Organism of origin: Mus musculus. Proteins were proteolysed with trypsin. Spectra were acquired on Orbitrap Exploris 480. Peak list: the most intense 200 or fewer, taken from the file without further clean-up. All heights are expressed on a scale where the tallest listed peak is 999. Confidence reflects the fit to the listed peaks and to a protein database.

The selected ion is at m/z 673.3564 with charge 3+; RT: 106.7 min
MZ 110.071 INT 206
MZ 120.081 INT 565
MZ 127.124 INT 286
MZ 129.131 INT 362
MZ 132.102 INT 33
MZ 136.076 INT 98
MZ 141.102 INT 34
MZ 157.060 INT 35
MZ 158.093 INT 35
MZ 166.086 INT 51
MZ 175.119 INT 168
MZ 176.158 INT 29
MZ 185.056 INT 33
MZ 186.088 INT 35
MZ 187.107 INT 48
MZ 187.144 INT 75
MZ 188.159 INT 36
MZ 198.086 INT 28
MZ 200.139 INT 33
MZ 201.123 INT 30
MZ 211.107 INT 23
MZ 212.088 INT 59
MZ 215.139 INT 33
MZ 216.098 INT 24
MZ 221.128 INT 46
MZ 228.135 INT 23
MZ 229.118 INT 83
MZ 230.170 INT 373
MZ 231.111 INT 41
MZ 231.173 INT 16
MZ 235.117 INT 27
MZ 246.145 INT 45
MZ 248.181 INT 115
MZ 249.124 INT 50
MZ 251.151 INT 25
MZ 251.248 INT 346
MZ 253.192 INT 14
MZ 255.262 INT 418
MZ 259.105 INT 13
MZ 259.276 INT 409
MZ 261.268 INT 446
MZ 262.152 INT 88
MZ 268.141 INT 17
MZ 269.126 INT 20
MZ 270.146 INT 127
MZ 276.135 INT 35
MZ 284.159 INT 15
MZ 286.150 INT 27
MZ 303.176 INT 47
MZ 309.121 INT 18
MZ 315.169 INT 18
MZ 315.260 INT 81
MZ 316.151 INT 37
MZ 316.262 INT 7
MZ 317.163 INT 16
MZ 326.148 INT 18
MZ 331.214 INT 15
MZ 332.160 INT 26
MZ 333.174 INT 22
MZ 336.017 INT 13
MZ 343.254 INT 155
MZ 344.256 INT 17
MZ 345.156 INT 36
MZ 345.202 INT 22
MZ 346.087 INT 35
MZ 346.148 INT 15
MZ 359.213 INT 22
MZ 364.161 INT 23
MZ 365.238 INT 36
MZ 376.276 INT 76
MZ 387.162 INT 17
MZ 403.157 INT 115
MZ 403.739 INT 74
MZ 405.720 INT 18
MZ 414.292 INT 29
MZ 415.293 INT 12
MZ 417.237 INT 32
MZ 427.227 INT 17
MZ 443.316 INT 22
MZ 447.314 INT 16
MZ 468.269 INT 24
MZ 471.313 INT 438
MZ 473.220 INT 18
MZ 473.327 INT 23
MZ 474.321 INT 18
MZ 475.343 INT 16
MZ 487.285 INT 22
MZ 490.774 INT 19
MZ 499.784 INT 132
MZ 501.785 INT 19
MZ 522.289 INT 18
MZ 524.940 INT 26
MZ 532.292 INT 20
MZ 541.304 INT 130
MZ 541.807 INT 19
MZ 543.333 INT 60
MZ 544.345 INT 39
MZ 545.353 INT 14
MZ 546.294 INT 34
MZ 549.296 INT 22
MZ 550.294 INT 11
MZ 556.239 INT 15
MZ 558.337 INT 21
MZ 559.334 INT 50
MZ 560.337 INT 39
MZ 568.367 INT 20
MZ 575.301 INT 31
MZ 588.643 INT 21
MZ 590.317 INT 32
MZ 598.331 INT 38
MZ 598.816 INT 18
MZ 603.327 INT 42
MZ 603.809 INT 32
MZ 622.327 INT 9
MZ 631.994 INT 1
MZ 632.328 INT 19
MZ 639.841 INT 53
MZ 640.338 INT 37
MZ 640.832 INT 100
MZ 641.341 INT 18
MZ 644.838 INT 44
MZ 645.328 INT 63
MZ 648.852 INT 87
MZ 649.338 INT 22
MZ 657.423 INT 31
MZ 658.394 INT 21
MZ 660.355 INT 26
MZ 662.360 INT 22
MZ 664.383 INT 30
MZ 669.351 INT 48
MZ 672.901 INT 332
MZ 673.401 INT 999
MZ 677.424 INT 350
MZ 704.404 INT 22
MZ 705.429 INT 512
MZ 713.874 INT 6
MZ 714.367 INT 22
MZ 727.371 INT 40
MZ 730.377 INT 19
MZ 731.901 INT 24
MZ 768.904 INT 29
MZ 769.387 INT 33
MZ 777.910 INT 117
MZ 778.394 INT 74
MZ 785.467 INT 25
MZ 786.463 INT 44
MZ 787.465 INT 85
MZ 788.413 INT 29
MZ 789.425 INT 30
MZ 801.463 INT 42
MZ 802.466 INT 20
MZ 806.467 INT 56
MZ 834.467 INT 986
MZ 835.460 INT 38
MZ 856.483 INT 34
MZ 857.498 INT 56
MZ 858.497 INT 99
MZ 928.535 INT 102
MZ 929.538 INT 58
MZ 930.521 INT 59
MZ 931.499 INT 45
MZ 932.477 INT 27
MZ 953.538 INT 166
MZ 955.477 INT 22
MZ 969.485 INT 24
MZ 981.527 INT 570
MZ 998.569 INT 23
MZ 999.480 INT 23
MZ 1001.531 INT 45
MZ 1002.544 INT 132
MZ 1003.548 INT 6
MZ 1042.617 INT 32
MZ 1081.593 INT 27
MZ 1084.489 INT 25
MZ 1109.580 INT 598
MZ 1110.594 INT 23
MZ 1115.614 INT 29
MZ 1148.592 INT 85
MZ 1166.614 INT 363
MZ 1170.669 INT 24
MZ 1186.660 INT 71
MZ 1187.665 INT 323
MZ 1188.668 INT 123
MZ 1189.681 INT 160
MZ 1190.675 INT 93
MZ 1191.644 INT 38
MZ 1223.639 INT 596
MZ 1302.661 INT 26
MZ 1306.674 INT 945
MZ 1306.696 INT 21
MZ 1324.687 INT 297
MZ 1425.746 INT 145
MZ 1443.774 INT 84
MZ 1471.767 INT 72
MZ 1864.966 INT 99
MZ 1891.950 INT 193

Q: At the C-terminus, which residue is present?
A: Leucine or isoleucine (L/I)

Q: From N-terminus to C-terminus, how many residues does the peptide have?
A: Peptide length = 16 residues.

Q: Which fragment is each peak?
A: 132.10 (y1 +L), 246.15 (y2 +N), 333.17 (y3 +S), 343.25 (b1 +[TMT6plex]-L), 471.31 (b2 +Q), 568.37 (b3 +P), 705.43 (b4 +H), 834.47 (b5 +E), 981.53 (b6 +F), 1166.61 (b8 +QG), 1223.64 (b9 +G), 1324.69 (b10 +T), 228.14 (y2-H2O), 229.12 (y2-NH3), 315.17 (y3-H2O), 316.15 (y3-NH3), 778.39 (y7-NH3), 546.29 (b7-H2O^2), 575.30 (b8-NH3^2), 603.81 (b9-NH3^2), 1306.67 (b10-H2O), 727.37 (b11-H2O^2), 315.26 (a1), 443.32 (a2), 677.42 (a4), 806.47 (a5), 953.54 (a6), 158.09 (int. QG-CO), 186.09 (int. QG), 187.14 (int. TI-CO), 198.09 (int. GGT-H2O), 201.12 (int. IS), 215.14 (int. TI), 216.10 (int. GGT), 221.13 (int. TF-CO), 231.11 (int. TF-H2O), 235.12 (int. PH), 249.12 (int. TF), 276.14 (int. FQ), 364.16 (int. PHE), 110.07 (immonium H), 120.08 (immonium F), 230.17 (tag ion), 127.12 (tag reporter), 129.13 (tag reporter), 231.17 (tag ion M+1), 316.26 (a1 M+1), 344.26 (b1 M+1)

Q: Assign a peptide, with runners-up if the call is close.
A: [TMT6plex]-LQPHEFQGGTFTISNL 0.99